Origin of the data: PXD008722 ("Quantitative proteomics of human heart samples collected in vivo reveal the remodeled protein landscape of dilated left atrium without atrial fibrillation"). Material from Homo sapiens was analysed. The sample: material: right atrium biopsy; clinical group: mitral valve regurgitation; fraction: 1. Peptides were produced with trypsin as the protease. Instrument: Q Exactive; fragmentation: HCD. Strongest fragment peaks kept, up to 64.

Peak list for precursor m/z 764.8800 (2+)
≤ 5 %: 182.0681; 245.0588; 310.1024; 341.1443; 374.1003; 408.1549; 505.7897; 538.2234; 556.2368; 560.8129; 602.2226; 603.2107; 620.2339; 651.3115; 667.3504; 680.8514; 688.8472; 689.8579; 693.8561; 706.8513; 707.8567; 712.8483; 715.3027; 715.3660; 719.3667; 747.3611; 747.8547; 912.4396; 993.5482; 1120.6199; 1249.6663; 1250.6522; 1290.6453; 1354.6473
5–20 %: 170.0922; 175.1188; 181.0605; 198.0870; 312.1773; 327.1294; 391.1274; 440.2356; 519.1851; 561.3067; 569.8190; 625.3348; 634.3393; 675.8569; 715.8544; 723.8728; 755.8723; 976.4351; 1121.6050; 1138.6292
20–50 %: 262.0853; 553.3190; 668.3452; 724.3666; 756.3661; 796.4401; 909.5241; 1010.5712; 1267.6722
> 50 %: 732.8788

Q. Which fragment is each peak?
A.
732.8788: p-CH4SO^2+
796.4401: y6
1010.5712: y8
553.3190: y4
668.3452: y5
909.5241: y7
756.3661: p-NH3^2+
1267.6722: y10
262.0853: b2
175.1188: y1
1138.6292: y9
634.3393: y10^2+
312.1773: y2
391.1274: b3
675.8569: y11-CH4SO^2+
327.1294: b3-CH4SO
755.8723: p-H2O^2+
440.2356: y3
198.0870: b2-CH4SO
569.8190: y9^2+
625.3348: y10-H2O^2+
1121.6050: y9-NH3
561.3067: y9-NH3^2+
976.4351: b8
519.1851: b4
602.2226: b5-H2O
912.4396: b8-CH4SO
707.8567: y11^2+
620.2339: b5
560.8129: y9-H2O^2+
245.0588: b2-NH3
556.2368: b5-CH4SO
1290.6453: b11-CH4SO
1250.6522: y10-NH3
1354.6473: b11
1249.6663: y10-H2O
1120.6199: y9-H2O
374.1003: b3-NH3
505.7897: y8^2+
603.2107: b5-NH3
993.5482: y8-NH3
715.3027: b6-H2O

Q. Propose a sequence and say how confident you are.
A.
1) NM[+15.9949]EQTIKDLQHR - 99%

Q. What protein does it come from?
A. Myosin-6 (MYH6, P13533), residues 1787 to 1798; the same sequence is also encoded elsewhere (other genes: 1).

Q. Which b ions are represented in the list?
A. b2, b3, b4, b5, b8 and b11.

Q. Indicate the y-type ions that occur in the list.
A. y1, y2, y3, y4, y5, y6, y7, y8, y9, y10 and y11.